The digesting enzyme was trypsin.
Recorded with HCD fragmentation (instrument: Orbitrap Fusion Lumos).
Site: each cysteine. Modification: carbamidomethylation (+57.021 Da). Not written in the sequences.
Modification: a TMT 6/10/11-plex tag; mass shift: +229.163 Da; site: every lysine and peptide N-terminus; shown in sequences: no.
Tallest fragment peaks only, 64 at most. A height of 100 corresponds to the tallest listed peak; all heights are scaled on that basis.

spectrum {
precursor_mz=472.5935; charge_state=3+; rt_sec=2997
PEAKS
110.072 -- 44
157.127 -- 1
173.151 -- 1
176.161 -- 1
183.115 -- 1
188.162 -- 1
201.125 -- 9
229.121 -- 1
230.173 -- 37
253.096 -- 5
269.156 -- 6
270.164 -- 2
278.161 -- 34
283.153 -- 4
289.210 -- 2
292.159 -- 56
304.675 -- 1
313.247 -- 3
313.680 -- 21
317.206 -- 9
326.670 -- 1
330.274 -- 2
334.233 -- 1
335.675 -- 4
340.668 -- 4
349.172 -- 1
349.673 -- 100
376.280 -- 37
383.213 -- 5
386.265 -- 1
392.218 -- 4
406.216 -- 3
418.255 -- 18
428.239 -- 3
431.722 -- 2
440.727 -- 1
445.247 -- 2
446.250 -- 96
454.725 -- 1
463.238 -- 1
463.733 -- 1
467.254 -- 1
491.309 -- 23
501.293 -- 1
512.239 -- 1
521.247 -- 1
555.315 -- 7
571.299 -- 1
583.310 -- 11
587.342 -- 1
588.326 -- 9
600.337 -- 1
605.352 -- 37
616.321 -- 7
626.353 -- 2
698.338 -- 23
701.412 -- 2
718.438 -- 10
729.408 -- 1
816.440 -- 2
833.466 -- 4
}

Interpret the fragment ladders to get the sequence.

For the precursor at m/z 472.5935 in charge state 3+, the neutral mass is 1414.759 Da.

y fragments, read from the C-terminus, starting with one water and one proton (19.018):
y1 376.280: +357.262 = K(+229.16)
y2 491.309: +115.029 = D
y3 605.352: +114.043 = N
y4 718.438: +113.086 = L/I
y5 833.466: +115.028 = D
Spacing between the final y ion and MH+: 582.30 = a gap, not read here

b ladder, starting at 1.007 for a proton, read from the N-terminus:
b1 317.206: +316.199 = S with the terminal +229.16
b2 446.250: +129.044 = E
b3 583.310: +137.060 = H
b4 698.338: +115.028 = D

The sequence assigned to this spectrum is SEHDLNDK, and its computed mass is 1414.746 Da. The ladders do not distinguish L from I.

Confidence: secure, 99%
Ions assigned:
110.072: imm(H)
201.125: internal-DL-CO
229.121: internal-DL
230.173: whole tag
253.096: internal-HD
283.153: b3-H2O++
289.210: a1
292.159: b3++
317.206: b1
340.668: b4-H2O++
349.673: b4++
376.280: y1
406.216: b5++
418.255: a2
428.239: b2-H2O
446.250: b2
454.725: b6-NH3++
463.238: b6++
491.309: y2
512.239: b7-NH3++
555.315: a3
583.310: b3
587.342: y3-H2O
588.326: y3-NH3
605.352: y3
698.338: b4
701.412: y4-NH3
718.438: y4
816.440: y5-NH3
833.466: y5